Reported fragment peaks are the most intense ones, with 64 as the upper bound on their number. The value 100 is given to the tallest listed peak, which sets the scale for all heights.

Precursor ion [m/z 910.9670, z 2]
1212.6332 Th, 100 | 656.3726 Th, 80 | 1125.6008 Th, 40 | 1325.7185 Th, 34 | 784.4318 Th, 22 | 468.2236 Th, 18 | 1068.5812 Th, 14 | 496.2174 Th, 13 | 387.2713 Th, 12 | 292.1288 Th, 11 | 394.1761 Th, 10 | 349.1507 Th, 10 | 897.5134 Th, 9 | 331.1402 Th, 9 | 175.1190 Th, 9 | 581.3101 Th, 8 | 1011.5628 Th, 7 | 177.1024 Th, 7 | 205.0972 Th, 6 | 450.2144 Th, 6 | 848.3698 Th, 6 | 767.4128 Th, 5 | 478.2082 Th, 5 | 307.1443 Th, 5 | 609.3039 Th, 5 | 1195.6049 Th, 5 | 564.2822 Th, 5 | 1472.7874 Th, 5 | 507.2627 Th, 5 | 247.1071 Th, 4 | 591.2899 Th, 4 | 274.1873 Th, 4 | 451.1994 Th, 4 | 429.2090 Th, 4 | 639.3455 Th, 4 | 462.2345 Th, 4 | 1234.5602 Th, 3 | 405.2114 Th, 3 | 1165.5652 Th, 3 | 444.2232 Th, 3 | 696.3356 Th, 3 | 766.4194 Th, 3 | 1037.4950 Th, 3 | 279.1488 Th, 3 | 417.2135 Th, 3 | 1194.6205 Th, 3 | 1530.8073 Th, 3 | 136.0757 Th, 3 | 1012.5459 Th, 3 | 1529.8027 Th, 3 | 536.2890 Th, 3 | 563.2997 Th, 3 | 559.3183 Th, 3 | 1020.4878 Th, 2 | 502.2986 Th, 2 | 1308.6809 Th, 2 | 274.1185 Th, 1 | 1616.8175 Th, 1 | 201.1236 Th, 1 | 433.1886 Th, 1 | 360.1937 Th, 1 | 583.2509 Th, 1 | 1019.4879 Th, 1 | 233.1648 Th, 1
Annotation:
175.1190 → y1
177.1024 → a2
201.1236 → internal IS
205.0972 → b2
274.1185 → b3-H2O
274.1873 → y2
292.1288 → b3
331.1402 → b4-H2O
349.1507 → b4
387.2713 → y3
405.2114 → internal SGFI
468.2236 → a5
478.2082 → b5-H2O
496.2174 → b5
502.2986 → y4
559.3183 → y5
563.2997 → y11++
581.3101 → a6
591.2899 → b6-H2O
609.3039 → b6
639.3455 → y6-NH3
656.3726 → y6
696.3356 → b7
766.4194 → y7-H2O
784.4318 → y7
897.5134 → y8
1011.5628 → y9
1019.4879 → b11-H2O
1020.4878 → b11-NH3
1068.5812 → y10
1125.6008 → y11
1165.5652 → b12
1194.6205 → y12-H2O
1195.6049 → y12-NH3
1212.6332 → y12
1308.6809 → y13-NH3
1325.7185 → y13
1472.7874 → y14
1529.8027 → y15
1530.8073 → y15 isotope
Match: GFSGFISGGNIQPGDIVR (confident, 99%)
Modifications: none; Molecular formula: C81H125N23O25; Calculated mass: 1819.9217 Da; Precursor error: -1.2 ppm; Bonds covered: 16 of 17

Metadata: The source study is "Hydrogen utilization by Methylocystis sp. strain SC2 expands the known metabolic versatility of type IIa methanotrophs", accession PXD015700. The sample was sourced from Methylocystis hydrogenophila. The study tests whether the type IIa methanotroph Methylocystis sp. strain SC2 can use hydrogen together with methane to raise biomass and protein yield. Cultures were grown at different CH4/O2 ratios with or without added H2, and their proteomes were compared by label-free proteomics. Conditions of this sample: strain: SC2; material: cells. The peptides come from proteins digested with trypsin. These spectra were measured on Q Exactive.